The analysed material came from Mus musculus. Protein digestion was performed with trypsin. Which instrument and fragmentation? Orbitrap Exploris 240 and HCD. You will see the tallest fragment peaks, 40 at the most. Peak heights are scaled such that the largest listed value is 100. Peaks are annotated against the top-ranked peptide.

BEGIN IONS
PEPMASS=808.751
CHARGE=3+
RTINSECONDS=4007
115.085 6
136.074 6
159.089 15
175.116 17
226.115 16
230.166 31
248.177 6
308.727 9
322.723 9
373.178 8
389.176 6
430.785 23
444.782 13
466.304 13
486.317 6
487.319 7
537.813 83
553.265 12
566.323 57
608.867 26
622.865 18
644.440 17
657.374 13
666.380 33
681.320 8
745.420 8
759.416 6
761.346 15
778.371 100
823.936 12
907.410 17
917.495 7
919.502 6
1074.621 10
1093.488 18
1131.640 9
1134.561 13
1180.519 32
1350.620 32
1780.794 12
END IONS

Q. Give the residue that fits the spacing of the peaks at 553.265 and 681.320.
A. The interval measures 128.055 and matches glutamine (Q), residue mass 128.059.

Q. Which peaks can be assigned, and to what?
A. 175.116: y1 +R | 553.265: y4 +YNT | 681.320: y5 +Q | 778.371: y6 +P | 907.410: y7 +E | 1093.488: y8 +W | 1180.519: y9 +S | 1350.620: y11 +GI | 1780.794: y15 | 644.440: b2 +[TMT6plex]-GK[TMT6plex] | 322.723: b2(2+) | 444.782: b4(2+) +PF | 1074.621: b6 +AD | 537.813: b6(2+) | 1131.640: b7 +G | 566.323: b7(2+) | 622.865: b8(2+) +I | 666.380: b9(2+) +S | 759.416: b10(2+) +W | 823.936: b11(2+) +E | 373.178: y3-NH3 | 761.346: y6-NH3 | 657.374: b9-H2O(2+) | 226.115: int. PQ | 389.176: int. PQY | 136.074: imm. Y | 159.089: imm. W | 230.166: whole tag

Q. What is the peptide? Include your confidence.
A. [TMT6plex]-GK[TMT6plex]PFADGISWEPQYNTR (prob. 99%)

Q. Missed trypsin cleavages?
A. The peptide contains none.

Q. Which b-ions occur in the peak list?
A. b2, b4, b6, b7, b8, b9, b10 and b11.

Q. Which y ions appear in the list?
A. y1, y4, y5, y6, y7, y8, y9, y11 and y15.

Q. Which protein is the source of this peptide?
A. Carotenoid-cleaving dioxygenase, mitochondrial (Bco2, Q99NF1), residues 269 to 285.